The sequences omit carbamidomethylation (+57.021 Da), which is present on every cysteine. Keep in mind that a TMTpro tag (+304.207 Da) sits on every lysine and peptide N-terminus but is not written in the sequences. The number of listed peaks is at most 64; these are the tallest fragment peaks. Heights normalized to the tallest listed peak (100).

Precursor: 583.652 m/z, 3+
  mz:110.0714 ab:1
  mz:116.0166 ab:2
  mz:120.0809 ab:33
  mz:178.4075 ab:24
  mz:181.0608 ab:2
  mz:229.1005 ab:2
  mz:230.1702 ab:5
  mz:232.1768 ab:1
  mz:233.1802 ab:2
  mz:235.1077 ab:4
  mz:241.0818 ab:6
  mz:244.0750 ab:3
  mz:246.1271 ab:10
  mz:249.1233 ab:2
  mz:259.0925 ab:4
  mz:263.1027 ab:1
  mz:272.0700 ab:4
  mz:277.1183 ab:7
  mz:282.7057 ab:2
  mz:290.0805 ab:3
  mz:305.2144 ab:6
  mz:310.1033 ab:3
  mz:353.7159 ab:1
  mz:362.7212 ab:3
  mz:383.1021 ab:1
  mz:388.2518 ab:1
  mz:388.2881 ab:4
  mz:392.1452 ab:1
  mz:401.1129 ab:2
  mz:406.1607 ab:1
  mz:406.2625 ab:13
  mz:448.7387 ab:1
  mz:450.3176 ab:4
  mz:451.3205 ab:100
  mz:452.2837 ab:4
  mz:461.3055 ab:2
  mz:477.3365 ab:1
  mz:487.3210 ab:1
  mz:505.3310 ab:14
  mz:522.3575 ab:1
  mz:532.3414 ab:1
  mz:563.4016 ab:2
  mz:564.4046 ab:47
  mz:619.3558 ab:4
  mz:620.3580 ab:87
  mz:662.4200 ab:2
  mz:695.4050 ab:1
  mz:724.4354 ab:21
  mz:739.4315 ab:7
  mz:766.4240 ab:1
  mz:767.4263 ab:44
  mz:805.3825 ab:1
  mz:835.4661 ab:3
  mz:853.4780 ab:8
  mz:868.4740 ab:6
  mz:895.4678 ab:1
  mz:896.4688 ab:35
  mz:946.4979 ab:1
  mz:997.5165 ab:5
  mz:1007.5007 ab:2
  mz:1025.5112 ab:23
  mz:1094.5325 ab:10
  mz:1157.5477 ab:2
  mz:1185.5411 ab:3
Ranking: {"TVDFEECLK": "confident"}
Modified residues: only the fixed ones
Molecular formula: C65[13C]14H127N13[15N]4O24S
Theoretical neutral mass: 1747.9312 Da
Intensity explained: 83%
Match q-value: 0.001
Source protein: Arf-GAP with coiled-coil, ANK repeat and PH domain-containing protein 2 (ACAP2, Q15057)
Protein's organism: Homo sapiens
Cleavage: one end was not made by the enzyme
Assigned peaks:
imm(F) 120.0809
int(DF-CO) 235.1077
int(EE-H2O) 241.0818
int(FE-CO) 249.1233
int(EE) 259.0925
int(DF) 263.1027
int(EC-H2O) 272.0700
int(FE) 277.1183
y2²⁺ 282.7057
int(EC) 290.0805
whole tag 305.2144
y3²⁺ 362.7212
int(DFE) 392.1452
int(FEE) 406.1607
b1 406.2625
y1 451.3205
a2 477.3365
b2-H2O 487.3210
b2 505.3310
y2 564.4046
b3 620.3580
y3 724.4354
a4 739.4315
b4 767.4263
y4-H2O 835.4661
y4 853.4780
a5 868.4740
b5 896.4688
a6 997.5165
b6-H2O 1007.5007
b6 1025.5112
a7 1157.5477
b7 1185.5411

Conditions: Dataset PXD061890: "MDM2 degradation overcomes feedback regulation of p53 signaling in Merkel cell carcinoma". The sample is from Homo sapiens. Proteins were cut into peptides with trypsin. Measured on Orbitrap Fusion Lumos (HCD).